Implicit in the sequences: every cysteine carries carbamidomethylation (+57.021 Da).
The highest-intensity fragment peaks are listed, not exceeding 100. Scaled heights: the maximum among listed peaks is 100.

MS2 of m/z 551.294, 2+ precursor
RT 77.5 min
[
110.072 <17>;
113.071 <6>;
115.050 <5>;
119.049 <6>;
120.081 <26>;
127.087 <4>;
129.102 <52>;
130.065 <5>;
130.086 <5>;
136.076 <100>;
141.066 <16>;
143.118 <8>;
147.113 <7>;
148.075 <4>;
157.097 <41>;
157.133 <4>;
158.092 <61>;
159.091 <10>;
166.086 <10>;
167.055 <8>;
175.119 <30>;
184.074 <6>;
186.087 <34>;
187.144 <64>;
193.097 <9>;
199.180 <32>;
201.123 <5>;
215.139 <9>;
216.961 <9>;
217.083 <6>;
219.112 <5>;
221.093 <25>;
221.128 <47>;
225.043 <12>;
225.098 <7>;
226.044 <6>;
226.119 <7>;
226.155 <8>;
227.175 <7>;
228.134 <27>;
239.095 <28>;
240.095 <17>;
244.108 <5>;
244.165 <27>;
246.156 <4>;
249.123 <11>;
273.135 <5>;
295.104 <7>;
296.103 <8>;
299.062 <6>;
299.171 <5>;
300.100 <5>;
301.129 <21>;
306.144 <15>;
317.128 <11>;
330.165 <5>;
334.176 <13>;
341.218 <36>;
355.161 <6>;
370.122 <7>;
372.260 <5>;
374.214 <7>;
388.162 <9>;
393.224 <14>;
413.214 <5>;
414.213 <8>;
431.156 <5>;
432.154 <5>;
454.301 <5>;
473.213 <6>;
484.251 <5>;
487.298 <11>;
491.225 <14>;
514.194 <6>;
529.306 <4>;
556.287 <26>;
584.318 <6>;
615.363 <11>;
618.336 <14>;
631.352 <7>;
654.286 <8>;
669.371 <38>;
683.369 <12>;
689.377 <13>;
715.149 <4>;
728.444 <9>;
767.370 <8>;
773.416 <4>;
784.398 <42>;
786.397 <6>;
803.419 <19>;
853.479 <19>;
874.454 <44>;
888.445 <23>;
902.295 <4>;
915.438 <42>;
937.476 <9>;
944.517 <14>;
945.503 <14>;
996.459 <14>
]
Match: [+43.0058]-LAANAMLAQR
Posterior probability: 90%
Modified residues: carbamylation on the N-terminus
Molecular formula: C45H80N16O14S
Calculated mass: 1100.5761 Da
Matched intensity: 24%
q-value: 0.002
Protein match: UDP-glucose 6-dehydrogenase (A0A0F7SRR8)
Protein positions: 226-235
Taxon: Phaffia rhodozyma
Residues whose order the peaks leave open: A8-Q9
Peak labels:
- 175.12: y1
- 374.21: y3
- 487.30: y4
- 618.34: y5
- 689.38: y6
- 803.42: y7
- 874.45: y8
- 157.10: b1
- 228.13: b2
- 299.17: b3
- 413.21: b4
- 484.25: b5
- 158.09: y1-NH3
- 786.40: y7-NH3
- 129.10: a1
- 317.13: int NAM
- 388.16: int ANAM

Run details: Sample organism: Phaffia rhodozyma. Proteins were digested with trypsin. Mass spectrometer: Q Exactive HF-X. Fragmentation method: HCD.